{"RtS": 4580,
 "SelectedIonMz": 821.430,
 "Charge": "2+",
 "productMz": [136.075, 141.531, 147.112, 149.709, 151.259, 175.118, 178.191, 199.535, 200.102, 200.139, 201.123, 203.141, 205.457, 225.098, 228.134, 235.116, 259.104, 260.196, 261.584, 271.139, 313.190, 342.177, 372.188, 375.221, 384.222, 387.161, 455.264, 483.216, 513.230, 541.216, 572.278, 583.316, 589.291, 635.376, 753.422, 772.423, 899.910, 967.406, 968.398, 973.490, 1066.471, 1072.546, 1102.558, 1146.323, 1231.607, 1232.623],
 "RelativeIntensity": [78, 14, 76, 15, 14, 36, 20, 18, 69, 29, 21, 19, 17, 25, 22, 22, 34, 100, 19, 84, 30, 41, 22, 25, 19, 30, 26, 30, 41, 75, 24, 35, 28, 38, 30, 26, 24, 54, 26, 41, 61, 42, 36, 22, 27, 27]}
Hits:
- AQAALQAVNSVQSGNLA	0.99
Modifications: none
Formula: C68H116N22O25
Monoisotopic mass: 1640.8482 Da
Intensity explained: 27%
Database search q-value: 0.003
Protein match: Polypyrimidine tract-binding protein 1 (PTBP1, P26599)
Position in protein: 147-163
Species: Homo sapiens
Residues whose order the peaks leave open: A1-Q2, A7-V8, N9-V11, Q12-N15, L16-A17
Identified fragments:
* 271.139 = b3
* 200.102 = b2
* 342.177 = b4
* 583.316 = b6
* 259.104 = internal-SGN
* 387.161 = internal-QSGN
* 753.422 = b8
* 589.291 = y6
* 455.264 = b5
* 372.188 = internal-AVNS
* 203.141 = y2
* 384.222 = internal-QAAL

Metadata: The sample was prepared from Homo sapiens. Sample details: material: retinal pigment epithelium, organelle-enriched fraction; clinical group: no AMD (Minnesota Grading System stage 1). The digest was prepared with trypsin. Mass spectrometer used: Orbitrap Fusion Lumos.